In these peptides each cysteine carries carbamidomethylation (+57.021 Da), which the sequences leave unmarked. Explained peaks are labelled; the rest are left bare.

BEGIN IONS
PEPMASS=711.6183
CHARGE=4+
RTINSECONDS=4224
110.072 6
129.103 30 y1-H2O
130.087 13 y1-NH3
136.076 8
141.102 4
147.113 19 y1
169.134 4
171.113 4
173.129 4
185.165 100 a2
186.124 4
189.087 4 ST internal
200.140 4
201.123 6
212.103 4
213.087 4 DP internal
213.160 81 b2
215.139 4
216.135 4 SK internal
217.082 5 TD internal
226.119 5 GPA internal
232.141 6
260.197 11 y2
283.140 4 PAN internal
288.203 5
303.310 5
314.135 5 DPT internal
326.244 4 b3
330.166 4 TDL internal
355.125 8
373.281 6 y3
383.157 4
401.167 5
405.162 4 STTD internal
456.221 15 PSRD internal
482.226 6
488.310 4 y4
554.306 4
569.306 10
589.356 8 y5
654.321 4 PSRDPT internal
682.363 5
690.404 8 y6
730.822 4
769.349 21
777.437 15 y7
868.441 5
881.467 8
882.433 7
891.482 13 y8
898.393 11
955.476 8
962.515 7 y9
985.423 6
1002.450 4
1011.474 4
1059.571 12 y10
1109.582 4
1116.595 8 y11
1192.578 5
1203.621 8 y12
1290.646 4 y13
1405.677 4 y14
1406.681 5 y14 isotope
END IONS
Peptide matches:
1) LVIPSRDPTDESKDSSGPANSTTDLLK - 0.99
Theoretical neutral mass: 2842.4196 Da
Precursor mass error: +8.6 ppm
Taxon: Mus musculus
Precursor neutral mass: 2842.444 Da
Order not fixed by the main ion series: L1-V2, P4-K13

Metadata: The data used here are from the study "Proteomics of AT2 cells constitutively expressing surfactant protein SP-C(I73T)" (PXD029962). Source organism: Mus musculus. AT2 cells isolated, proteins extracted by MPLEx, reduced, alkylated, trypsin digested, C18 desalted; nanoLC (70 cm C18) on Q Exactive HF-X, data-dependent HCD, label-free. Sample details: strain: C57BL/6J; material: isolated lung alveolar type 2 cells; genotype: wild type (WT/CreERT). Proteolytic enzyme: trypsin. Ions fragmented via HCD.